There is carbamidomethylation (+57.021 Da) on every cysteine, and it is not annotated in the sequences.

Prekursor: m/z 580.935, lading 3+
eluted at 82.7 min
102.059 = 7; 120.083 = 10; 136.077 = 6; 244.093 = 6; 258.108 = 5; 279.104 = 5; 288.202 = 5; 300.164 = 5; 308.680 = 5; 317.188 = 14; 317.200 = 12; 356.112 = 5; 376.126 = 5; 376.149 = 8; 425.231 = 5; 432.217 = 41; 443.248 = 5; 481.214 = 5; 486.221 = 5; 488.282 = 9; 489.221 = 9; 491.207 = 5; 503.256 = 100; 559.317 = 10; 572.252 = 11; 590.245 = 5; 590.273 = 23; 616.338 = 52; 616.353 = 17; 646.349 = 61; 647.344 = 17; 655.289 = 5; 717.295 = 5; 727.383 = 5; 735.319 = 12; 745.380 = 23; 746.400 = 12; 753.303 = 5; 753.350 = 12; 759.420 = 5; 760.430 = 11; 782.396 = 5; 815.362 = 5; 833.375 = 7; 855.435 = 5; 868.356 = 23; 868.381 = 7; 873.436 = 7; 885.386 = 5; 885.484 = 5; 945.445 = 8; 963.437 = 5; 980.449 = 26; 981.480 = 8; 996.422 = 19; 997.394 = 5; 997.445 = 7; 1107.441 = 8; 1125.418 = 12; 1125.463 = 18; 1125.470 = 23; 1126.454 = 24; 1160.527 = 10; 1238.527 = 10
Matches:
#1 M(+15.99)PMLTYDQELADAAR	fair
#2 MPM(+15.99)LTYDQELADAAR	speculative
Same sequence; the site is what is uncertain.
Source protein: SCP domain-containing protein (D915_004622, A0A4E0S197) | Species: Fasciola hepatica
Peak assignments, assuming the first: y5 (503.256); y6 (616.338); y4 (432.217); b7 (868.356); b5 (590.273); y7 (745.380); b8 (996.422); b9 (1125.463); y3 (317.188); b6-18 (735.319); b5-18 (572.252); b10 (1238.527); b4 (489.221); b9-18 (1107.441); y8 (873.436); int. DQ (244.093); immonium Y (136.077); y3-17 (300.164); int. QE (258.108); y8-18 (855.435); y7-18 (727.383); y5-17 (486.221); y6^2 (308.680)

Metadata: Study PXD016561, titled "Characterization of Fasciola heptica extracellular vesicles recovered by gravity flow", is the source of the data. Sample source (organism): Fasciola hepatica. Experimental condition: material: extracellular vesicles from excretory-secretory products; time: adult stage, 5 h culture; extract: gravity flow dialysis isolation. Protein cleavage by trypsin.